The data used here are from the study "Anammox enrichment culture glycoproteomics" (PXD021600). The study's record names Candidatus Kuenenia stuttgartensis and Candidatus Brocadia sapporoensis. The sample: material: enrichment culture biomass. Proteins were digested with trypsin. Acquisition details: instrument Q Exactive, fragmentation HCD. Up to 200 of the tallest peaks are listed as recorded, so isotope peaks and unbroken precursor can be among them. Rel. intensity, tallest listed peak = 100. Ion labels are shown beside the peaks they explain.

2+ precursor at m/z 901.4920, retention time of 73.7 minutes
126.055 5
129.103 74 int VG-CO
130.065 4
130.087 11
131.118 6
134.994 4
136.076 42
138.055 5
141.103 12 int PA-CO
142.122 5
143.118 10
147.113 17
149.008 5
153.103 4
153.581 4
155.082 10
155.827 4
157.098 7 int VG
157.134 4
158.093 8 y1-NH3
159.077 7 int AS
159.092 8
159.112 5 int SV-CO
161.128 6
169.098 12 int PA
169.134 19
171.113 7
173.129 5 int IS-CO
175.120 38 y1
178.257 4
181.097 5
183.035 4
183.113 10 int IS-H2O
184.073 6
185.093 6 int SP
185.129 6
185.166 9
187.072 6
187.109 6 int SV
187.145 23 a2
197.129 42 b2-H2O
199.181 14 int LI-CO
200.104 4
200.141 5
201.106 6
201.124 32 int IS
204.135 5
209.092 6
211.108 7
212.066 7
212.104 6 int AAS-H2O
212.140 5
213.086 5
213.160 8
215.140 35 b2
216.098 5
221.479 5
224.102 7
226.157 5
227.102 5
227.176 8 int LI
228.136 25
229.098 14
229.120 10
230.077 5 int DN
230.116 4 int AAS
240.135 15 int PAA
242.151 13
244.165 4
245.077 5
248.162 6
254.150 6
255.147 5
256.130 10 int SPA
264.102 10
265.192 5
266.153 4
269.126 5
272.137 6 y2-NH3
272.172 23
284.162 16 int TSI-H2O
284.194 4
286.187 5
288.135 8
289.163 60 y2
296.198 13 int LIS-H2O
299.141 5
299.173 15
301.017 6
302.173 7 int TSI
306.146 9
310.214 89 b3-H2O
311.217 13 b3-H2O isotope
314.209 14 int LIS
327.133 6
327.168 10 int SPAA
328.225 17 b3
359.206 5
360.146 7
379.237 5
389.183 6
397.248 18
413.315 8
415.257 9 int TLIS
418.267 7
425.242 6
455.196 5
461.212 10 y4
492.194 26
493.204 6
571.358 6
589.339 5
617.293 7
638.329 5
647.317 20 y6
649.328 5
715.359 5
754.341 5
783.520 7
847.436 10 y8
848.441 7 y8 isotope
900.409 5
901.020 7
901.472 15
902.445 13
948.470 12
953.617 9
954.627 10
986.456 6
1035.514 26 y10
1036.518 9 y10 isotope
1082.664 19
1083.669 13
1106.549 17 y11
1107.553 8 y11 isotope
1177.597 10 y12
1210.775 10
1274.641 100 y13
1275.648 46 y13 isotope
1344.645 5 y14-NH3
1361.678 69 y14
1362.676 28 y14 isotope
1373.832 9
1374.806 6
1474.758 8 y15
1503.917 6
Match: LTLISPAASTSISVGDNR (50%); else LTLISPAASTSLSVGDNR (50%)
I/L variants: identical fragment masses.